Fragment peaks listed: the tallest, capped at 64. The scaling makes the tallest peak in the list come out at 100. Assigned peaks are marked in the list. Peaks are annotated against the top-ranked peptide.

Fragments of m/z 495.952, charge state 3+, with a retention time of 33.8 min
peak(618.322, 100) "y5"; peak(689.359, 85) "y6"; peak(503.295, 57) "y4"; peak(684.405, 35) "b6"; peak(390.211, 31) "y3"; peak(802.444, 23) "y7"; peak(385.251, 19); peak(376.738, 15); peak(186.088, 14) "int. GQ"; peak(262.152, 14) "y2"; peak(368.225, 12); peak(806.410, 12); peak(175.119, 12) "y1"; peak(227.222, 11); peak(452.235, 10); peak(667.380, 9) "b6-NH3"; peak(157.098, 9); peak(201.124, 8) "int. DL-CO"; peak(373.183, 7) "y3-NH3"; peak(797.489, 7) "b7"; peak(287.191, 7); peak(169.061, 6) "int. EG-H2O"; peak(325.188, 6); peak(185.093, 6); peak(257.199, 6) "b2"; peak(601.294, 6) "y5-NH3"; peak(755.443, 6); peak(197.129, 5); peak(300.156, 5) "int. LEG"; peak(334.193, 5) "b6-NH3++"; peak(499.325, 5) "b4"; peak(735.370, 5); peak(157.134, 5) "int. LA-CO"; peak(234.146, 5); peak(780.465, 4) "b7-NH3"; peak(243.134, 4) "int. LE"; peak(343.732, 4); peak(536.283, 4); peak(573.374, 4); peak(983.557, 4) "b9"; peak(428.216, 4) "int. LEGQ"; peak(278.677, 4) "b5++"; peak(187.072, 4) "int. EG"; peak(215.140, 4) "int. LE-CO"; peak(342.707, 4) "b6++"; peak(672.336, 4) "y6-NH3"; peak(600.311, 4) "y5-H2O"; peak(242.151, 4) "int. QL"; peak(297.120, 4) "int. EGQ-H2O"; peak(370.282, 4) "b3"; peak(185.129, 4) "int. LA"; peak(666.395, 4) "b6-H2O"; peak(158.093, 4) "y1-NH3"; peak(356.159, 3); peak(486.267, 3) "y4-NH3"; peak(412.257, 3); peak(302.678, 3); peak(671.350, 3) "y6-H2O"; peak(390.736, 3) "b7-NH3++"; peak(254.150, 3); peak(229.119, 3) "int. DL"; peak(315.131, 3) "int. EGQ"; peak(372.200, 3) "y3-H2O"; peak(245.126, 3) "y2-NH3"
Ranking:
1. KKLEGQLADLQSR (almost certain, 99%)
Mods: none
Molecular formula: C63H112N20O21
Calculated mass: 1484.8311 Da
Share of listed intensity explained: 77%
Backbone bonds with an ion: 11 of 12
Protein: Myosin-11a isoform X1 (myh11a, A0A8M9QFE6)
Residues: 1262-1274
Taxon: Danio rerio
Observed mass: 1484.834 Da
Order not shown by the fragments: none

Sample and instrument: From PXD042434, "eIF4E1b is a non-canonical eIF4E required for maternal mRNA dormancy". The sample was taken from Danio rerio. The study asks how the germline-specific cap-binding protein eIF4E1b stores and represses maternal mRNAs in zebrafish. Interaction partners were identified by anti-GFP immunoprecipitation with mass spectrometry from oocytes and embryos expressing GFP-tagged eIF4E1b or eIF4E1c, with wild-type lysates as bead controls. TMT proteomics of embryo stages and proteomics of mutant gonads were also performed. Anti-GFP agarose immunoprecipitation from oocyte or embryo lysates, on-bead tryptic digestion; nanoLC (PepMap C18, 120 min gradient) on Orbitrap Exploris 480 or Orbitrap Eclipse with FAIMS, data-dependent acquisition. The enzyme used for digestion was trypsin. Fragmentation by HCD.